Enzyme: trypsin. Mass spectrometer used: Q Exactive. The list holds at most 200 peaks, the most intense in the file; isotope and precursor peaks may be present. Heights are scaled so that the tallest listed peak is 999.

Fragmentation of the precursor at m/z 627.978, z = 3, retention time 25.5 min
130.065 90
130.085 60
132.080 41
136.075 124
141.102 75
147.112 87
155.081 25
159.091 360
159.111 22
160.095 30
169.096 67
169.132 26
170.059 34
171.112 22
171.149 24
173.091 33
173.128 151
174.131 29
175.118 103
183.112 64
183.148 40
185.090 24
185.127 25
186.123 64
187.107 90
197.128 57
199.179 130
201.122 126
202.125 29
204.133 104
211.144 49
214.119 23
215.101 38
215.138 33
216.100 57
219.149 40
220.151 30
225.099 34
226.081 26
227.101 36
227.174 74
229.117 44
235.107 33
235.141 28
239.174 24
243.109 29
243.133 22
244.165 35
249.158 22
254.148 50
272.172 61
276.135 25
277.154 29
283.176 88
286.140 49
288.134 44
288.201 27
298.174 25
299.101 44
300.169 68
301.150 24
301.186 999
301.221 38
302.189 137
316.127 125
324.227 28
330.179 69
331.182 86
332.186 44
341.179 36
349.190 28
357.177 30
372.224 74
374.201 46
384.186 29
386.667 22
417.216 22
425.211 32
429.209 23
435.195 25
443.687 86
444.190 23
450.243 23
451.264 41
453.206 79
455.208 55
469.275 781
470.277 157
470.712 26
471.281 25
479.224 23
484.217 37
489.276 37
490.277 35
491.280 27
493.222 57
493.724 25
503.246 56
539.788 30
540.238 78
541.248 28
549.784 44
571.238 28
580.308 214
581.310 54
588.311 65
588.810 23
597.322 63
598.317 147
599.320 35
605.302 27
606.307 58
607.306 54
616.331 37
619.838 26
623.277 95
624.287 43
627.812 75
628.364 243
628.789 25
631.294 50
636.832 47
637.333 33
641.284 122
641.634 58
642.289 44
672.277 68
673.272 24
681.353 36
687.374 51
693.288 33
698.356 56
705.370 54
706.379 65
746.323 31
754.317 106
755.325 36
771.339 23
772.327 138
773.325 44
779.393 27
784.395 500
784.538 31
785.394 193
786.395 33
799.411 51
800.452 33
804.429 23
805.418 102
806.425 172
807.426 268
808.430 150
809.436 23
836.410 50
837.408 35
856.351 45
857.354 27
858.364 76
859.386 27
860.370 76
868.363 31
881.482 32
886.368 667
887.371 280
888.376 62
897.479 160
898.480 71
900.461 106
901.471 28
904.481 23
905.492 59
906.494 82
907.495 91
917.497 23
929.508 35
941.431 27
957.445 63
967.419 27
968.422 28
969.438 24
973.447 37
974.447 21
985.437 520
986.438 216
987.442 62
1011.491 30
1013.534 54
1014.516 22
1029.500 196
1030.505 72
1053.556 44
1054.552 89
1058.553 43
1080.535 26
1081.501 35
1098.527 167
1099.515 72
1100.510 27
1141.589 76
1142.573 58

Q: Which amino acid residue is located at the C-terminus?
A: K (lysine).

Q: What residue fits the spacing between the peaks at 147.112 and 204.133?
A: The distance between the peaks is 57.021, which fits the residue mass of glycine (G), 57.021.

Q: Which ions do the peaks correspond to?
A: 147.112 y1+, 204.133 y2+, 301.186 y3+, 372.224 y4+, 469.275 y5+, 235.141 y5++, 598.317 y6+, 784.395 y7+, 897.479 y8+, 215.101 b2+, 453.206 b4+, 540.238 b5+, 641.284 b6+, 772.327 b7+, 386.667 b7++, 886.368 b8+, 443.687 b8++, 985.437 b9+, 493.222 b9++, 1098.527 b10+, 130.085 y1-NH3+, 186.123 y2-H2O+, 283.176 y3-H2O+, 580.308 y6-H2O+, 384.186 y7-NH3++, 435.195 b4-H2O+, 623.277 b6-H2O+, 754.317 b7-H2O+, 868.363 b8-H2O+, 967.419 b9-H2O+, 484.217 b9-H2O++, 1081.501 b10-NH3+, 541.248 b10-NH3++, 187.107 a2+, 425.211 a4+, 957.445 a9+, 141.102 PA-CO internal, 155.081 PG internal, 169.096 PA internal, 173.128 VT-CO internal, 183.112 VT-H2O internal, 201.122 VT internal, 214.119 NV internal, 225.099 HS internal, 227.101 EP internal, 288.134 WE-CO internal, 300.169 LW internal, 316.127 WE internal, 429.209 LWE internal, 159.091 Imm-W, 160.095 Imm-W isotope, 174.131 VT-CO internal isotope, 202.125 VT internal isotope, 302.189 y3+ isotope, 444.190 b8++ isotope, 470.277 y5+ isotope, 471.281 y5+ 2nd isotope, 493.724 b9++ isotope, 581.310 y6-H2O+ isotope, 599.320 y6+ isotope, 642.289 b6+ isotope, 755.325 b7-H2O+ isotope, 773.325 b7+ isotope, 785.394 y7+ isotope, 786.395 y7+ 2nd isotope, 887.371 b8+ isotope, 888.376 b8+ 2nd isotope, 898.480 y8+ isotope, 968.422 b9-H2O+ isotope, 986.438 b9+ isotope, 987.442 b9+ 2nd isotope

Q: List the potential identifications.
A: DVTHSTMNVLWEPAPGK
Confidence: 0.99